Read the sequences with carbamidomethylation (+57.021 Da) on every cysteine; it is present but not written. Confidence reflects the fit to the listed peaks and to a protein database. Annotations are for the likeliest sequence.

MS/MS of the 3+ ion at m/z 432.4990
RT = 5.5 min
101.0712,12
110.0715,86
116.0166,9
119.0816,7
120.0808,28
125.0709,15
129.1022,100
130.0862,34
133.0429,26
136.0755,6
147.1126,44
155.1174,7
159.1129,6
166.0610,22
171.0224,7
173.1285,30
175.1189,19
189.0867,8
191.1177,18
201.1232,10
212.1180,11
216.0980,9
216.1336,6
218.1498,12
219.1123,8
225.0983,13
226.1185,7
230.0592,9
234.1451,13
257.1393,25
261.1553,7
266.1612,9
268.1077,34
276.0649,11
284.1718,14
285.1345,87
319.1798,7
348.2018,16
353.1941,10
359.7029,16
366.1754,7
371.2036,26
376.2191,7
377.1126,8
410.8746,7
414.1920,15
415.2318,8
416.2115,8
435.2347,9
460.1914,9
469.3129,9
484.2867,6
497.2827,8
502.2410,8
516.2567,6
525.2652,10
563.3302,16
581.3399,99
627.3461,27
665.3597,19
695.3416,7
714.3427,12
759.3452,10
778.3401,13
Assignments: y1 (147.1126), y2 (284.1718), y4 (497.2827), y6 (759.3452), y7²⁺ (460.1914), b2 (276.0649), b3 (377.1126), y1-H2O (129.1022), y1-NH3 (130.0862), y2-H2O (266.1612), a1 (133.0429), H immonium (110.0715)
Potential peptides: {"CDTCDM(ox)NVHK": "confident, 99%"}
Mods: oxidation on M6 | Monoisotopic mass: 1294.4740 Da | Precursor error: +0.9 ppm | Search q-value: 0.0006

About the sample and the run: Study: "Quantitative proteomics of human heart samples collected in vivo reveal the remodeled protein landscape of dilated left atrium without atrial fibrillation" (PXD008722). The sample was prepared from Homo sapiens. Peptides were generated by digestion with trypsin. Spectra were recorded on Q Exactive using HCD fragmentation.